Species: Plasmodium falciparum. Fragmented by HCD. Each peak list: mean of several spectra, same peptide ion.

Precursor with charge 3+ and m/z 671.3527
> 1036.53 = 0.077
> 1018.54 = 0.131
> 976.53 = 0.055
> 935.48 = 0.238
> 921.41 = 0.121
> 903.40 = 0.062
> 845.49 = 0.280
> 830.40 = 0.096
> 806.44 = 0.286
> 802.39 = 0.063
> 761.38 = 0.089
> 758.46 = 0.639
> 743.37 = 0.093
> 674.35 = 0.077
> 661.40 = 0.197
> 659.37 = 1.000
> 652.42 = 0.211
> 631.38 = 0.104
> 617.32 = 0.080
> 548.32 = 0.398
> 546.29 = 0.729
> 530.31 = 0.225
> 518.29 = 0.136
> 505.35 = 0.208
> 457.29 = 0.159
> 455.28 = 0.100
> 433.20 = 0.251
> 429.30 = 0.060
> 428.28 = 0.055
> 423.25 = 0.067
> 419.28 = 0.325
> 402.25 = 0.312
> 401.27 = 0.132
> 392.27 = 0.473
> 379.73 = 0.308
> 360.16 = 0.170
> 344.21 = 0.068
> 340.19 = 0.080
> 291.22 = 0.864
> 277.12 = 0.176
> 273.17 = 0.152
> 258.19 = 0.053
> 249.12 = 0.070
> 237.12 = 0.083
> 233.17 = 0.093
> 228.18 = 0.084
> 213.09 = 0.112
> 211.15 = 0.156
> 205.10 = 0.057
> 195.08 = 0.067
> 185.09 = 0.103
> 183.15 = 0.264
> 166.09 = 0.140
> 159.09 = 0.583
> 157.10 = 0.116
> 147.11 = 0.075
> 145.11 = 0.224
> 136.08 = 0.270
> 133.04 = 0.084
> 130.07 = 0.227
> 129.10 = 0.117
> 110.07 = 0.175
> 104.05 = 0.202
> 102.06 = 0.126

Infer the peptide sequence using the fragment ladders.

The precursor ion at m/z 671.3527 carries charge 3+, so its neutral mass is 2011.036 Da.

y ions: C-terminus first, starting mass water plus a proton (19.018):
y1 291.22: +272.20 = K(+144.10)
y2 419.28: +128.06 = Q
y3 548.32: +129.04 = E
y4 661.40: +113.08 = L/I
y5 758.46: +97.06 = P
y6 845.49: +87.03 = S
y7 976.53: +131.04 = M
Last y -> MH+ (whole peptide): 1035.51 = residues left unassigned

Starting from a proton (1.007), the b series reads from the N-terminus:
b1 273.17: +272.16 = Q with the terminal +144.10
b 433.20: +160.03 = tentatively C + G, order unknown
b 546.29: +113.09 = L/I
b 659.37: +113.08 = L/I
b 806.44: +147.07 = F
b 935.48: +129.04 = E
b 1036.53: +101.05 = T

These steps get as far as (+144.10)-Q[160.03 Da]LLFETMSPLEQK(+144.10), leaving the gaps open. L = Leu or Ile.

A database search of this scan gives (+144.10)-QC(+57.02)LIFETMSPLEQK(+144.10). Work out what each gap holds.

Gap 160.03 -> C(+57.02) (160.031)
Whole peptide: calculated 2011.036 Da, measured 2011.036.

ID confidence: 0.99
Peak identities: 102.06 immonium E, 104.05 immonium M, 133.04 immonium C(cam), 145.11 whole tag, 157.10 internal SP-CO, 183.15 internal PL-CO, 185.09 internal SP, 211.15 internal PL, 249.12 internal FE-CO, 273.17 b(1), 277.12 internal FE, 291.22 y(1), 340.19 internal PLE, 379.73 y(5)++, 401.27 y(2)-H2O, 402.25 y(2)-NH3, 419.28 y(2), 423.25 y(6)++, 433.20 b(2), 518.29 a(3), 530.31 y(3)-H2O, 546.29 b(3), 548.32 y(3), 631.38 a(4), 659.37 b(4), 661.40 y(4), 758.46 y(5), 806.44 b(5), 845.49 y(6), 935.48 b(6), 976.53 y(7), 1036.53 b(7)